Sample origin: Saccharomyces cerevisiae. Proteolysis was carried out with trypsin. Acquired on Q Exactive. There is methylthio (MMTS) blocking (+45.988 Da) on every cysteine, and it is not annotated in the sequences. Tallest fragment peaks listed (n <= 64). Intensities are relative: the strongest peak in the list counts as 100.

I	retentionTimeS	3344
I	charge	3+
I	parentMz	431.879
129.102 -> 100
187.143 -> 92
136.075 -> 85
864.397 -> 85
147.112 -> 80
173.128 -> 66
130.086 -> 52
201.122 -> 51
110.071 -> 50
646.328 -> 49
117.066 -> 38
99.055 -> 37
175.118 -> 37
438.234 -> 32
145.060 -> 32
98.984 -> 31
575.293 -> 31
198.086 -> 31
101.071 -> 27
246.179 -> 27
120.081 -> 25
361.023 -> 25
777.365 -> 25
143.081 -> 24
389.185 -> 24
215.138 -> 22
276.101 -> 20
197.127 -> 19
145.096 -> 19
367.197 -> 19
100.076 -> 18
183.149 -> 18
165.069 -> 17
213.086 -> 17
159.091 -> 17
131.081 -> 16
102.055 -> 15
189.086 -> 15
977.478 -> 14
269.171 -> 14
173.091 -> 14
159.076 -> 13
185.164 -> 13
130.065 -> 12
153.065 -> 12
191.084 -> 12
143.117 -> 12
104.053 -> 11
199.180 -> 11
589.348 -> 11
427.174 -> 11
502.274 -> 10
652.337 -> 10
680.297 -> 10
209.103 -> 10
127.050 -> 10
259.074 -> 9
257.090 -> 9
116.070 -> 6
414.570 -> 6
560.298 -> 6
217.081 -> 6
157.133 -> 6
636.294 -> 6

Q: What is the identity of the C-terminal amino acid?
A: Residue: lysine (K).

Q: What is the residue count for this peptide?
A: It contains 13 residues.

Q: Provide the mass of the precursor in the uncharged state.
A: It comes to 1292.615 Da, via (m/z − 1.00728) × 3.

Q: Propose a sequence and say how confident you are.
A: GSATLSMAHAGYK (99%)

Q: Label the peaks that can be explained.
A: 104.053 Imm-M, 110.071 Imm-H, 117.066 a2, 127.050 b2-H2O, 129.102 y1-H2O, 130.086 y1-NH3, 131.081 internal SA-CO, 136.075 Imm-Y, 145.060 b2, 145.096 internal AT-CO, 147.112 y1, 159.076 internal SA, 173.091 internal AT, 173.128 internal LS-CO, 187.143 internal TL-CO, 197.127 internal TL-H2O, 198.086 b3-H2O, 201.122 internal LS, 209.103 internal AH, 215.138 internal TL, 367.197 y3, 389.185 y7²⁺, 427.174 internal SMAH, 438.234 y4, 575.293 y5, 646.328 y6, 777.365 y7, 864.397 y8, 977.478 y9

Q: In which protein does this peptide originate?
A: Malate dehydrogenase, cytoplasmic (MDH2, P22133), residues 260 to 272.

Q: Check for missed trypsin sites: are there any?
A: The peptide contains none.

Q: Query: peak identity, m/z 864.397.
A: Peak m/z 864.397 -> y8: the last 8 residues (SMAHAGYK), charge 1+.

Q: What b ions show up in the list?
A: b2.